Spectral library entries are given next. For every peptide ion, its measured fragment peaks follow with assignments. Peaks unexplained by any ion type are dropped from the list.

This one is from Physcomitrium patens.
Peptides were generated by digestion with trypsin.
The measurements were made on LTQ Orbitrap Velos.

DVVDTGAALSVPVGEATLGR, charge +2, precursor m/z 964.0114
215.102	1	b2
429.197	1	b4
517.310	2	y5
587.265	1	b6
640.295	2	b7-H2O
658.303	6	b7
703.374	3	y7
711.330	5	b8-H2O
729.340	10	b8
899.493	100	y9
998.562	35	y10
1085.593	83	y11
1198.677	56	y12
1269.715	50	y13
1340.752	17	y14
1397.771	36	y15
1927.011	16	precursor
Confidence: confident

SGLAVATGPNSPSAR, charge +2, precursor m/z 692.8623
258.145	6	b3
329.182	9	b4
428.251	4	b5
430.241	2	y4
728.368	19	y7
785.391	38	y8
886.437	57	y9
939.461	8	y10-H2O
957.475	100	y10
1056.544	44	y11
1127.581	18	y12
Confidence: confident